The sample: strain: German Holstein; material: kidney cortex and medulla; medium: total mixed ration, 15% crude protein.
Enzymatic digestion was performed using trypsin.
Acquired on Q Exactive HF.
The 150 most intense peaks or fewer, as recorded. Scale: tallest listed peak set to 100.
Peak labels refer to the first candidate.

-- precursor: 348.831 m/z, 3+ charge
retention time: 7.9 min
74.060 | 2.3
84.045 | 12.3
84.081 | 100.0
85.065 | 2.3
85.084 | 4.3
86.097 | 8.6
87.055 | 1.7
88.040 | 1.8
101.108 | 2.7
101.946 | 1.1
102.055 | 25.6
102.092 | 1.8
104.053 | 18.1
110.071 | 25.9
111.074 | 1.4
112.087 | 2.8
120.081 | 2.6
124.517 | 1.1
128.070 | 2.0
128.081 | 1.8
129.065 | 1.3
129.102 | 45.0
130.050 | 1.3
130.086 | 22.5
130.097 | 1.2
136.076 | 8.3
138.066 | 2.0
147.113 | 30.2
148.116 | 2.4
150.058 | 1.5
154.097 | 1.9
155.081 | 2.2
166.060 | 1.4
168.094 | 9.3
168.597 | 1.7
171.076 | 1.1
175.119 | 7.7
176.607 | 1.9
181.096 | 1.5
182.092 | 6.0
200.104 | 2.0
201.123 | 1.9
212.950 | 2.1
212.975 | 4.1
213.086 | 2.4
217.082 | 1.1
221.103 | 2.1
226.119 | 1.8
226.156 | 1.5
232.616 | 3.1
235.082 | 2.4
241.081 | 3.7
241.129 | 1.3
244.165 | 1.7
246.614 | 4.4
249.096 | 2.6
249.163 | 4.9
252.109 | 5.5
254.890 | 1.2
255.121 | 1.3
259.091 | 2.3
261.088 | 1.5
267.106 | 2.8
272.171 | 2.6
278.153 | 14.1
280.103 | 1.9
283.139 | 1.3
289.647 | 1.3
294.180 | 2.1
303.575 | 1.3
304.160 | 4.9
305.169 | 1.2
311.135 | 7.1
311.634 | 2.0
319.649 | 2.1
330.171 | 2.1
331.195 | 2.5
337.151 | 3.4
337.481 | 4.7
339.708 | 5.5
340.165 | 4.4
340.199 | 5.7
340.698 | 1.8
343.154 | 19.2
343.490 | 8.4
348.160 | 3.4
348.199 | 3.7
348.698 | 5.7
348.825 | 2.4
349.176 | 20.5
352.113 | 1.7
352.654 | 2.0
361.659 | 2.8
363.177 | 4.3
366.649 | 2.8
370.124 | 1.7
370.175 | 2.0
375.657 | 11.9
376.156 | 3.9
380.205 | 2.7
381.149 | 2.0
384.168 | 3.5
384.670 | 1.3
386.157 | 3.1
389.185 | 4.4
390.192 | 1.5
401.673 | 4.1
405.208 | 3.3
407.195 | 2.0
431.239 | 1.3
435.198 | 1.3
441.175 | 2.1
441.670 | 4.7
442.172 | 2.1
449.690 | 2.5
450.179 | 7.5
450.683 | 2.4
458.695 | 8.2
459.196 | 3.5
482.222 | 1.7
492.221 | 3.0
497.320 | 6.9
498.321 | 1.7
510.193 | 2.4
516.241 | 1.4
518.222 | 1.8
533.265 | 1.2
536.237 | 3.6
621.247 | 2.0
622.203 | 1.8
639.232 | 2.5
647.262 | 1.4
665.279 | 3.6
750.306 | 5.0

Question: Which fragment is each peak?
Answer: 147.113 (y1 +K); 74.060 (y1(2+)); 278.153 (y2 +M); 407.195 (y3 +E); 536.237 (y4 +E); 665.279 (y5 +E); 401.673 (y6(2+) +H); 458.695 (y7(2+) +N); 380.205 (b3 +KNH); 319.649 (b5(2+) +EE); 384.168 (b6(2+) +E); 449.690 (b7(2+) +M); 129.102 (y1-H2O); 130.086 (y1-NH3); 389.185 (y3-H2O); 518.222 (y4-H2O); 450.179 (y7-NH3(2+)); 226.119 (b2-NH3); 363.177 (b3-NH3); 182.092 (b3-NH3(2+)); 492.221 (b4-NH3); 246.614 (b4-NH3(2+)); 311.135 (b5-NH3(2+)); 750.306 (b6-NH3); 375.657 (b6-NH3(2+)); 441.175 (b7-NH3(2+)); 101.108 (a1); 343.154 (precursor-NH3(3+)); 381.149 (internal NHE); 510.193 (internal NHEE); 84.045 (imm E-H2O); 84.081 (imm K-NH3); 87.055 (imm N); 102.055 (imm E); 104.053 (imm M); 110.071 (imm H); 85.084 (imm K-NH3 iso1); 111.074 (imm H iso1); 148.116 (y1 iso1); 311.634 (b5-NH3(2+) iso1); 343.490 (precursor-NH3(3+) iso1); 376.156 (b6-NH3(2+) iso1); 384.670 (b6(2+) iso1); 390.192 (y3-H2O iso1); 450.683 (y7-NH3(2+) iso1); 459.196 (y7(2+) iso1)

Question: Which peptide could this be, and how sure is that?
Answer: KNHEEEMK (very strong, 99%)

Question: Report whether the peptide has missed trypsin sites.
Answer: Total missed: 1 (after K1).

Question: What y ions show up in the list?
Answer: y1, y2, y3, y4, y5, y6 and y7.

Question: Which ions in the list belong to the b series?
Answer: b3, b5, b6 and b7.